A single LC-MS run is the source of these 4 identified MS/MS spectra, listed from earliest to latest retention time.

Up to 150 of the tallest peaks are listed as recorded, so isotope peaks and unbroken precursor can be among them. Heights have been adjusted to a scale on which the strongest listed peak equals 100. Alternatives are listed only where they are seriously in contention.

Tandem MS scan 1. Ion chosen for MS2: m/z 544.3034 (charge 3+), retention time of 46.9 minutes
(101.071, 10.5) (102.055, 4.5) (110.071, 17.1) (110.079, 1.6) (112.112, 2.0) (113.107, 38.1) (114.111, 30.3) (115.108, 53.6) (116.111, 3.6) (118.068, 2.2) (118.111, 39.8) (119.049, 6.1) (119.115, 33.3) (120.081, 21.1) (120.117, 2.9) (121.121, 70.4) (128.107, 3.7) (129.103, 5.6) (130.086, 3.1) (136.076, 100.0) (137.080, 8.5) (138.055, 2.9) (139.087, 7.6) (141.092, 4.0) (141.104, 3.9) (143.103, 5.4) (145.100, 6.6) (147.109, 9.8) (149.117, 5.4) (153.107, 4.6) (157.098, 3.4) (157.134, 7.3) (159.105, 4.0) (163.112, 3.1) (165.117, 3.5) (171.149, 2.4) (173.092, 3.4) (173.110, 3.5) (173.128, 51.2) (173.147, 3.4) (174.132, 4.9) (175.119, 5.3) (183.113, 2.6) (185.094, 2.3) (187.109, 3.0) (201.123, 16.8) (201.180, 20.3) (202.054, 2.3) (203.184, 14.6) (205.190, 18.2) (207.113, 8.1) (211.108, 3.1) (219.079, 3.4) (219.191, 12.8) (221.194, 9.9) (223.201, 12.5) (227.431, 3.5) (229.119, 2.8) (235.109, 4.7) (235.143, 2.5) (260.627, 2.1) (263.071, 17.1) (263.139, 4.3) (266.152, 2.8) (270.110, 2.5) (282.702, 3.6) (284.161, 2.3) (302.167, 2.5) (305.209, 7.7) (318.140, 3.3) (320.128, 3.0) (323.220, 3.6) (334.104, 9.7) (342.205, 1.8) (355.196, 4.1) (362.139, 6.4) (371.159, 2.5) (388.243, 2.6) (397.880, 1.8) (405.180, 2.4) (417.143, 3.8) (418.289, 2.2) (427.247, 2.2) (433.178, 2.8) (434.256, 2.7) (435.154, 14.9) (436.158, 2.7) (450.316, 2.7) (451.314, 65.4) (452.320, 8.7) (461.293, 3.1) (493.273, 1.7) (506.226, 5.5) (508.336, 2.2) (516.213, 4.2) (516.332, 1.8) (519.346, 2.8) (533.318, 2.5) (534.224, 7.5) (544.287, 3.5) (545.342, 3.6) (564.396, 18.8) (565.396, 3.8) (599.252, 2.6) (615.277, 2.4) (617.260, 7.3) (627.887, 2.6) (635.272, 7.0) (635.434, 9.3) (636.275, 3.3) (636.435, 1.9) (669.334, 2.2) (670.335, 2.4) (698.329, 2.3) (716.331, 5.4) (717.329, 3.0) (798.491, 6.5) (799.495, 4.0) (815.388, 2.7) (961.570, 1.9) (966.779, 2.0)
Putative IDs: {"TVTAM[Oxidation]DVVYALK[iTRAQ8plex]": "very high, 99%"}
Mass error: -4.3 ppm
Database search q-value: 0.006
Peak labels: reporter 113.107 | reporter 114.111 | reporter 115.108 | reporter 116.111 | reporter 118.111 | reporter 119.115 | reporter 120.117 | reporter 121.121 | immonium Y 136.076 | immonium Y 13C 137.080 | TA internal 173.092 | a2 173.128 | a2 13C 174.132 | b2-H2O 183.113 | b2 201.123 | AM[Oxidation] internal 219.079 | VY-CO internal 235.143 | VY internal 263.139 | y2(2+) 282.702 | b3-H2O 284.161 | b3 302.167 | intact tag 305.209 | AM[Oxidation]D internal 334.104 | b4-H2O 355.196 | y1 451.314 | y1 13C 452.320 | y2 564.396 | y2 13C 565.396 | b6-H2O 617.260 | b6 635.272 | y3 635.434 | b6 13C 636.275 | y3 13C 636.435 | b7-CH4SO 670.335 | b7-H2O 716.331 | b7-H2O 13C 717.329 | y4 798.491 | y4 13C 799.495 | b8-H2O 815.388

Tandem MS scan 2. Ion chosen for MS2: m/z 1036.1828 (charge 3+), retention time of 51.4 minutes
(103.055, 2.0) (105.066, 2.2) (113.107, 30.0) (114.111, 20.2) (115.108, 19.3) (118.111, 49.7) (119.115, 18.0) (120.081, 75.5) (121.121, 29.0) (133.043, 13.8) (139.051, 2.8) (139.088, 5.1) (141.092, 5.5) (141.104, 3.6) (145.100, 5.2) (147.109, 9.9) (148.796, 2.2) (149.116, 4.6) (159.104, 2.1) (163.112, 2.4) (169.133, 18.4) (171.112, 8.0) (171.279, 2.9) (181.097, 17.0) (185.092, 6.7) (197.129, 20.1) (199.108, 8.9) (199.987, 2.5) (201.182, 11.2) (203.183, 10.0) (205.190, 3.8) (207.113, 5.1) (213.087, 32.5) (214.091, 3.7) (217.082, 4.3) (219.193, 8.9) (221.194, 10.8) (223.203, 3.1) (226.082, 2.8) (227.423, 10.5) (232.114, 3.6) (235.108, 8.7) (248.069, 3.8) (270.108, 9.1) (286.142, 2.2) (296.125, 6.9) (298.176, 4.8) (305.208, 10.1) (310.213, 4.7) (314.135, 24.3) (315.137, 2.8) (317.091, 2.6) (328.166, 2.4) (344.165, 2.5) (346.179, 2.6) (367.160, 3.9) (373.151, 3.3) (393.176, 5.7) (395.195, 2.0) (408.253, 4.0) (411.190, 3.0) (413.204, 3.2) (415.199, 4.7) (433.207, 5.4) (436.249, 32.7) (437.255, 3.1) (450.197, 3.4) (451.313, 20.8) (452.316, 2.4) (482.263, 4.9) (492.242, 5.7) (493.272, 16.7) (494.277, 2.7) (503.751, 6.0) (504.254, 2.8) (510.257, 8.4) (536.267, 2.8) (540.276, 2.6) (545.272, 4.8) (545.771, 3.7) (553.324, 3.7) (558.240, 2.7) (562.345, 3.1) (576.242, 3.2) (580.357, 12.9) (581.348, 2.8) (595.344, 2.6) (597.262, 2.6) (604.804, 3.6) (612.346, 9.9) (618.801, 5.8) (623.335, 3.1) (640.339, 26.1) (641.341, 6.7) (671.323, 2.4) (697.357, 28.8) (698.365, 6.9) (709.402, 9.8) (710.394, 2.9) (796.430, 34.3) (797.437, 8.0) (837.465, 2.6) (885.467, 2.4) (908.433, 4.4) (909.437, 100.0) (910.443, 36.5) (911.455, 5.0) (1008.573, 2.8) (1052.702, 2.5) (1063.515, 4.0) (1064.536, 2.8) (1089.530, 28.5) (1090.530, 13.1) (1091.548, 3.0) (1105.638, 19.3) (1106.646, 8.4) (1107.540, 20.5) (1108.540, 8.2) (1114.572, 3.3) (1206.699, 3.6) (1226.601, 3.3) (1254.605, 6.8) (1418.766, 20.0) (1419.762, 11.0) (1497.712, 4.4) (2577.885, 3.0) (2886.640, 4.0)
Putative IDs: {"[iTRAQ8plex]-MGFGPDPTFSSC[Carbamidomethyl]VPDTPVISEEK[iTRAQ8plex] picked at isotope +1": "very high, 99%"}
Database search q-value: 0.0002
Peak labels: reporter 113.107 | reporter 114.111 | reporter 115.108 | reporter 118.111 | reporter 119.115 | reporter 121.121 | immonium C(cam) 133.043 | VP-CO internal 169.133 | PT-CO internal 171.112 | PT-H2O internal 181.097 | PD-CO internal 185.092 | VP internal 197.129 | PT internal 199.108 | FS-CO internal 207.113 | PD internal 213.087 | PD internal 13C 214.091 | DT internal 217.082 | FS internal 235.108 | SC[Carbamidomethyl] internal 248.069 | GPD internal 270.108 | TPV internal 298.176 | intact tag 305.208 | PVI internal 310.213 | DPT internal 314.135 | DPT internal 13C 315.137 | GPDP internal 367.160 | a1 408.253 | VPDT internal 413.204 | PTFS internal 433.207 | b1 436.249 | b1 13C 437.255 | y1 451.313 | y1 13C 452.316 | b2 493.272 | b2 13C 494.277 | y7(2+) 553.324 | y2-H2O 562.345 | y2 580.357 | y8-NH3(2+) 595.344 | a3 612.346 | PDTPVI internal 623.335 | b3 640.339 | b3 13C 641.341 | b4 697.357 | b4 13C 698.365 | y3 709.402 | y4 796.430 | y4 13C 797.437 | b6 909.437 | b6 13C 910.443 | y6 1008.573 | b8-H2O 1089.530 | b8-H2O 13C 1090.530 | y7 1105.638 | y7 13C 1106.646 | b8 1107.540 | b8 13C 1108.540 | y8 1206.699 | b9 1254.605 | y10 1418.766 | y10 13C 1419.762

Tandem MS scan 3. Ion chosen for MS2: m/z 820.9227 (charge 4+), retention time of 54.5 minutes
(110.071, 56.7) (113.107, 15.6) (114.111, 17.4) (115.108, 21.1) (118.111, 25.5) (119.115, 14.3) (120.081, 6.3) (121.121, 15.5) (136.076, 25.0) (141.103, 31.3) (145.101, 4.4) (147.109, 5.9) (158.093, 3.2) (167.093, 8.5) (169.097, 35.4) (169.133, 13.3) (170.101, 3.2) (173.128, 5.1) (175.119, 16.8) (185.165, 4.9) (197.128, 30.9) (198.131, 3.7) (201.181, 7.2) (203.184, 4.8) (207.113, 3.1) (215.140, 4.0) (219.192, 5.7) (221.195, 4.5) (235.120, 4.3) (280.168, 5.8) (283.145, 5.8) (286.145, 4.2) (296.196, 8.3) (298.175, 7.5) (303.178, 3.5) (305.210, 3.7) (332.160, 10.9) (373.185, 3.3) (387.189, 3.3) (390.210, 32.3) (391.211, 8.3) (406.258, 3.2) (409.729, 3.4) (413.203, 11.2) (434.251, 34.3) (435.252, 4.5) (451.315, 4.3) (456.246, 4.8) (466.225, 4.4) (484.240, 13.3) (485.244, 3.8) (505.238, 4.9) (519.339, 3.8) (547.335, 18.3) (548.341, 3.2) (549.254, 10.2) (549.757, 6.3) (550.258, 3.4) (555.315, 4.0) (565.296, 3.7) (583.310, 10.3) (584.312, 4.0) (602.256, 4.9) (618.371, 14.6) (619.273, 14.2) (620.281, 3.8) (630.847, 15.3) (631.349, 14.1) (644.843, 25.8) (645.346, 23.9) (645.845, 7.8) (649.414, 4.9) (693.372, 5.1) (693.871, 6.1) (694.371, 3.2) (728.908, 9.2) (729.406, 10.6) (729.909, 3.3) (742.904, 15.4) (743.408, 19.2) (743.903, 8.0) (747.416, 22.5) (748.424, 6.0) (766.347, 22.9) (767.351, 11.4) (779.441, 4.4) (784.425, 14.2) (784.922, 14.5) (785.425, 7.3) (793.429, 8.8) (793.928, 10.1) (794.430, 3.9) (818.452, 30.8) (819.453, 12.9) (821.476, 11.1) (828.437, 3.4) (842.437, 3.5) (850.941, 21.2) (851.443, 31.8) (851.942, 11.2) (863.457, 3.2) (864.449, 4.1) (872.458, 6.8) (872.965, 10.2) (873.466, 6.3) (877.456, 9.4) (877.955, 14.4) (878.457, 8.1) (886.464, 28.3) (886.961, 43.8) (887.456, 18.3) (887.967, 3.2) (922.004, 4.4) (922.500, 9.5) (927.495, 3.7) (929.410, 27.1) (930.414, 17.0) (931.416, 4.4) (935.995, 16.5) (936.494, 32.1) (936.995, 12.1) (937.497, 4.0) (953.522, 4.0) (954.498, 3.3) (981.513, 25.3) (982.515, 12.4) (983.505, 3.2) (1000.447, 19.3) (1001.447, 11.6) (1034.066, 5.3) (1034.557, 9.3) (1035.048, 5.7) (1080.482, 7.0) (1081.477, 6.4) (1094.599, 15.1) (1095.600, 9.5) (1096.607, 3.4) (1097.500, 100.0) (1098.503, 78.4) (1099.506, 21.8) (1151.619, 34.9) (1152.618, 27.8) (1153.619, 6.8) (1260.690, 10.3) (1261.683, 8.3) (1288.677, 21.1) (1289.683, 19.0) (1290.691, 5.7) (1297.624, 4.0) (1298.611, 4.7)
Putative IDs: {"[iTRAQ8plex]-EIAEAYLGHPVTN[Deamidated]AVITVPAYFNDSQR": "high, 90%"}
Mass error: -3.1 ppm
Peak labels: immonium H 110.071 | reporter 113.107 | reporter 114.111 | reporter 115.108 | reporter 118.111 | reporter 119.115 | reporter 121.121 | immonium Y 136.076 | PA-CO internal 141.103 | y1-NH3 158.093 | PA internal 169.097 | PV-CO internal 169.133 | PA internal 13C 170.101 | y1 175.119 | PV internal 197.128 | PV internal 13C 198.131 | IT internal 215.140 | HP internal 235.120 | PVT internal 298.175 | y2 303.178 | intact tag 305.210 | PAY internal 332.160 | y3-NH3 373.185 | VTN[Deamidated]A internal 387.189 | y3 390.210 | GHPV internal 391.211 | a1 406.258 | PVTN[Deamidated] internal 413.203 | b1 434.251 | b1 13C 435.252 | PVTN[Deamidated]A internal 484.240 | PVTN[Deamidated]A internal 13C 485.244 | y4 505.238 | a2 519.339 | b2 547.335 | b2 13C 548.341 | y9(2+) 549.254 | y9(2+) 13C 549.757 | y9(2+) 13C2 550.258 | PVTN[Deamidated]AV internal 583.310 | PVTN[Deamidated]AV internal 13C 584.312 | y5-NH3 602.256 | b3 618.371 | y5 619.273 | y5 13C 620.281 | b9(2+) 644.843 | b9(2+) 13C 645.346 | b9(2+) 13C2 645.845 | b10(2+) 693.372 | b10(2+) 13C 693.871 | b10(2+) 13C2 694.371 | b4-H2O 729.406 | b11(2+) 742.904 | b11(2+) 13C 743.408 | b11(2+) 13C2 743.903 | b4 747.416 | b4 13C 748.424 | y6 766.347 | y6 13C 767.351 | b12-H2O(2+) 784.425 | b12-H2O(2+) 13C 784.922 | b12-H2O(2+) 13C2 785.425 | b12(2+) 793.429 | b12(2+) 13C 793.928 | b12(2+) 13C2 794.430 | b5 818.452 | b5 13C 819.453 | b13-NH3(2+) 842.437 | b13(2+) 850.941 | b13(2+) 13C 851.443 | b13(2+) 13C2 851.942 | b14-H2O(2+) 877.456 | b14-NH3(2+) 877.955 | b14-NH3(2+) 13C 878.457 | b14(2+) 886.464 | b14(2+) 13C 886.961 | b14(2+) 13C2 887.456 | b15-NH3(2+) 927.495 | y7 929.410 | y7 13C 930.414 | y7 13C2 931.416 | b15(2+) 935.995 | b15(2+) 13C 936.494 | b15(2+) 13C2 936.995 | b15(2+) 13C3 937.497 | a6 953.522 | b6 981.513 | b6 13C 982.515 | y8 1000.447 | y8 13C 1001.447 | b17-H2O(2+) 1034.066 | b17-NH3(2+) 1034.557 | y9-NH3 1080.482 | y9-NH3 13C 1081.477 | b7 1094.599 | b7 13C 1095.600 | b7 13C2 1096.607 | y9 1097.500 | y9 13C 1098.503 | y9 13C2 1099.506 | b8 1151.619 | b8 13C 1152.618 | b8 13C2 1153.619 | a9 1260.690 | a9 13C 1261.683 | b9 1288.677 | b9 13C 1289.683 | b9 13C2 1290.691 | y11 1297.624

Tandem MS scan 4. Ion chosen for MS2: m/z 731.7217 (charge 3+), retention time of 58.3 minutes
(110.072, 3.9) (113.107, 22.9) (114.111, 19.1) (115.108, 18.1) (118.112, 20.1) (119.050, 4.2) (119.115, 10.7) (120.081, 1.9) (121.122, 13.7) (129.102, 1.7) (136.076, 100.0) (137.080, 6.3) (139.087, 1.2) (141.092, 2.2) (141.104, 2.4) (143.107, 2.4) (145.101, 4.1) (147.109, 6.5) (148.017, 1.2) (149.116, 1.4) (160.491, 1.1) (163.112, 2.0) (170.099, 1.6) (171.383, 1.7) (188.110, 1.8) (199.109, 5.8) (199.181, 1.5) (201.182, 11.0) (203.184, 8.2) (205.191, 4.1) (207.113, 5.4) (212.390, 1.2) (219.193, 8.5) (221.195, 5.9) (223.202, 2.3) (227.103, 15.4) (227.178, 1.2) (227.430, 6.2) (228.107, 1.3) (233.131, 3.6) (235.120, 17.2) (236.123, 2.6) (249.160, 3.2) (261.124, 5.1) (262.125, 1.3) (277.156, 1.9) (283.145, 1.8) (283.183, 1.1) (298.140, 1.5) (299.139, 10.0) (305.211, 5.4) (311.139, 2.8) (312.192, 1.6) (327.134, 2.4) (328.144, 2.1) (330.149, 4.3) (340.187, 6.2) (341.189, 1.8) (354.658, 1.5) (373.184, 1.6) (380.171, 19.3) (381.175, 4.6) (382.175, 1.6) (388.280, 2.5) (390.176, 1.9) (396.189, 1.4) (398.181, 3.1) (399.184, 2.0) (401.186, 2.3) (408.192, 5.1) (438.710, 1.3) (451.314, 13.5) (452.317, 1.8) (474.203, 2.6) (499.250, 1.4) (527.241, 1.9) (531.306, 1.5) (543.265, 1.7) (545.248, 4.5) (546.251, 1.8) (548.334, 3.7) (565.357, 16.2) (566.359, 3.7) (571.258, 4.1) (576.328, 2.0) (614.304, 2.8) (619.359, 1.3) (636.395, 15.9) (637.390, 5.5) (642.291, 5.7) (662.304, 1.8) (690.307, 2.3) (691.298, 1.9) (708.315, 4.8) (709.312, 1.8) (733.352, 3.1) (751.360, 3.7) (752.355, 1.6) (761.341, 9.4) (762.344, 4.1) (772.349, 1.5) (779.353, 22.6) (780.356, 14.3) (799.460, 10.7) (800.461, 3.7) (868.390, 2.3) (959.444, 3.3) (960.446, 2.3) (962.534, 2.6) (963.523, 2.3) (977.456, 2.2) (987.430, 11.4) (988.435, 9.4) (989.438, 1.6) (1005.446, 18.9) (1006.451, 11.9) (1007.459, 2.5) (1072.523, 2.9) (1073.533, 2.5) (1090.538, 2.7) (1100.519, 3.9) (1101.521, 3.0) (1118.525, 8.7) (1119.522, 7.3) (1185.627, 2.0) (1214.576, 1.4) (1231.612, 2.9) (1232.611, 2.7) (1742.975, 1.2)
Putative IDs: {"HPYFYAPELLYYANK[iTRAQ8plex]": "high, 90%"}
Mass error: +8.4 ppm
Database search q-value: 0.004
Peak labels: immonium H 110.072 | reporter 113.107 | reporter 114.111 | reporter 115.108 | reporter 118.112 | reporter 119.115 | reporter 121.122 | immonium Y 136.076 | immonium Y 13C 137.080 | PE-CO internal 199.109 | PE internal 227.103 | PE internal 13C 228.107 | b2 235.120 | b2 13C 236.123 | LY-CO internal 249.160 | PY internal 261.124 | PY internal 13C 262.125 | LY internal 277.156 | YF-CO internal 283.145 | y2(2+) 283.183 | APE internal 298.140 | YY-CO internal 299.139 | intact tag 305.211 | YF internal 311.139 | YY internal 327.134 | PEL internal 340.187 | PEL internal 13C 341.189 | b5(2+) 354.658 | b3-H2O 380.171 | b3-H2O 13C 381.175 | FYA internal 382.175 | b6(2+) 390.176 | b3 398.181 | PYF internal 408.192 | b7(2+) 438.710 | y1 451.314 | y1 13C 452.317 | YFY internal 474.203 | b4-H2O 527.241 | b4 545.248 | b4 13C 546.251 | y2-NH3 548.334 | y2 565.357 | y2 13C 566.359 | PYFY internal 571.258 | y3-NH3 619.359 | y3 636.395 | PYFYA internal 642.291 | b5-H2O 690.307 | b5 708.315 | b5 13C 709.312 | b6-H2O 761.341 | b6-H2O 13C 762.344 | b6 779.353 | b6 13C 780.356 | y4 799.460 | y4 13C 800.461 | y5 962.534 | b8-H2O 987.430 | b8-H2O 13C 988.435 | b8-H2O 13C2 989.438 | b8 1005.446 | b8 13C 1006.451 | b8 13C2 1007.459 | a9 1090.538 | b9-H2O 1100.519 | b9-H2O 13C 1101.521 | b9 1118.525 | b9 13C 1119.522 | b10 1231.612 | b10 13C 1232.611

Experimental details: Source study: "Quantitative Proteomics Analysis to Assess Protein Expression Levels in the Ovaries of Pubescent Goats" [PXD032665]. In terms of species, the sample is from Capra hircus. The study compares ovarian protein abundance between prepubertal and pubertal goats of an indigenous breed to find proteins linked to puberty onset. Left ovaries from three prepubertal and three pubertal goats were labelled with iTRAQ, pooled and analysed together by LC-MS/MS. Experimental condition: strain: Anhui white goat; material: ovary; itraq mix: prepubertal and pubertal ovaries. Enzyme used for proteolysis: trypsin. Data were collected on Q Exactive HF.